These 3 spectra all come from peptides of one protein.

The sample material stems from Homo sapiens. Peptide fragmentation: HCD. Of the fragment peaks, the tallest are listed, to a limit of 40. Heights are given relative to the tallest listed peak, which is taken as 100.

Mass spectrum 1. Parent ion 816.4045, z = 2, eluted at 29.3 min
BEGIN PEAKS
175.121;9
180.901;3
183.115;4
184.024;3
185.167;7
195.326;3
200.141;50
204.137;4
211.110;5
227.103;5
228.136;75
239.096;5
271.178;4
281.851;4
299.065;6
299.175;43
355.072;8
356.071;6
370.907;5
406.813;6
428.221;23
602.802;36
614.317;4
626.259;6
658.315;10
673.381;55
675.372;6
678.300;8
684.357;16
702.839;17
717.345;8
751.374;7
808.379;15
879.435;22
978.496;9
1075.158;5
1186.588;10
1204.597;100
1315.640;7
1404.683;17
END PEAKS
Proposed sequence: NLAEPEVAGHWSHGK
Probability: 0.99
Fragment annotation:
BEGIN PEAKS
175.121;9 (?)
180.901;3 (?)
183.115;4 (?)
184.024;3 (?)
185.167;7 (?)
195.326;3 (?)
200.141;50 (a2)
204.137;4 (y2)
211.110;5 (b2-NH3)
227.103;5 (?)
228.136;75 (b2)
239.096;5 (?)
271.178;4 (a3)
281.851;4 (?)
299.065;6 (?)
299.175;43 (b3)
355.072;8 (?)
356.071;6 (?)
370.907;5 (?)
406.813;6 (?)
428.221;23 (b4)
602.802;36 (b11++)
614.317;4 (y5)
626.259;6 (?)
658.315;10 (y12-H2O++)
673.381;55 (?)
675.372;6 (?)
678.300;8 (?)
684.357;16 (?)
702.839;17 (y13++)
717.345;8 (?)
751.374;7 (y6)
808.379;15 (y7)
879.435;22 (y8)
978.496;9 (y9)
1075.158;5 (?)
1186.588;10 (y11-H2O)
1204.597;100 (b11)
1315.640;7 (y12-H2O)
1404.683;17 (y13)
END PEAKS

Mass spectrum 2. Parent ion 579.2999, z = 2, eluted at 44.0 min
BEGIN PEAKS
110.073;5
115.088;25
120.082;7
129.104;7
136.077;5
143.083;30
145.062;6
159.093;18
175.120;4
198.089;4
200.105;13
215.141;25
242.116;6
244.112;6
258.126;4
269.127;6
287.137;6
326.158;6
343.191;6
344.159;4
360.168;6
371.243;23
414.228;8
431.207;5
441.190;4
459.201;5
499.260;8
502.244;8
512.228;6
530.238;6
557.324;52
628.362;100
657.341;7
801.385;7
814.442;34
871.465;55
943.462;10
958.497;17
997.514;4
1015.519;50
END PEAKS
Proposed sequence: AAGSGWAWRPV
Probability: 0.99
Fragment annotation:
BEGIN PEAKS
110.073;5 (?)
115.088;25 (a2)
120.082;7 (?)
129.104;7 (?)
136.077;5 (?)
143.083;30 (b2)
145.062;6 (internal GS)
159.093;18 (immonium W)
175.120;4 (?)
198.089;4 (?)
200.105;13 (b3)
215.141;25 (y2)
242.116;6 (?)
244.112;6 (internal GW)
258.126;4 (internal WA)
269.127;6 (b4-H2O)
287.137;6 (b4)
326.158;6 (?)
343.191;6 (internal WR)
344.159;4 (b5)
360.168;6 (?)
371.243;23 (y3)
414.228;8 (internal AWR)
431.207;5 (?)
441.190;4 (?)
459.201;5 (?)
499.260;8 (y9-H2O++)
502.244;8 (a6)
512.228;6 (b6-H2O)
530.238;6 (b6)
557.324;52 (y4)
628.362;100 (y5)
657.341;7 (?)
801.385;7 (?)
814.442;34 (y6)
871.465;55 (y7)
943.462;10 (b9)
958.497;17 (y8)
997.514;4 (y9-H2O)
1015.519;50 (y9)
END PEAKS

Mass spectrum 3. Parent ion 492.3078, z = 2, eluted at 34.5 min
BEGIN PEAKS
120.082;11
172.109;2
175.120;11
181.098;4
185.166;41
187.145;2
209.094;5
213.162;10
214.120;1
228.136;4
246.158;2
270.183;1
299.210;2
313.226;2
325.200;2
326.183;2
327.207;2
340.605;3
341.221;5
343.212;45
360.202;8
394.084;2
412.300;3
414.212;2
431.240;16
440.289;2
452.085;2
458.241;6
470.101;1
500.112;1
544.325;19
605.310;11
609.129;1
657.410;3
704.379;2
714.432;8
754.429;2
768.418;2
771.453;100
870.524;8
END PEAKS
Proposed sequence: LVGGLLAGGAR
Probability: 0.99
Fragment annotation:
BEGIN PEAKS
120.082;11 (?)
172.109;2 (?)
175.120;11 (y1)
181.098;4 (?)
185.166;41 (a2)
187.145;2 (?)
209.094;5 (?)
213.162;10 (b2)
214.120;1 (internal VGG)
228.136;4 (internal GGL)
246.158;2 (y2)
270.183;1 (b3)
299.210;2 (a4)
313.226;2 (?)
325.200;2 (?)
326.183;2 (?)
327.207;2 (b4)
340.605;3 (?)
341.221;5 (internal GGLL)
343.212;45 (?)
360.202;8 (y4)
394.084;2 (?)
412.300;3 (?)
414.212;2 (y5-NH3)
431.240;16 (y5)
440.289;2 (b5)
452.085;2 (?)
458.241;6 (?)
470.101;1 (?)
500.112;1 (?)
544.325;19 (y6)
605.310;11 (?)
609.129;1 (?)
657.410;3 (y7)
704.379;2 (?)
714.432;8 (y8)
754.429;2 (y9-NH3)
768.418;2 (?)
771.453;100 (y9)
870.524;8 (y10)
END PEAKS

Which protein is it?
Kelch domain-containing protein 9 (KLHDC9, Q8NEP7).

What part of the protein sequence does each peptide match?
AAGSGWAWRPV (10-20), LVGGLLAGGAR (42-52), NLAEPEVAGHWSHGK (213-227).

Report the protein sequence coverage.
11% of the protein: 37 of 349 residues.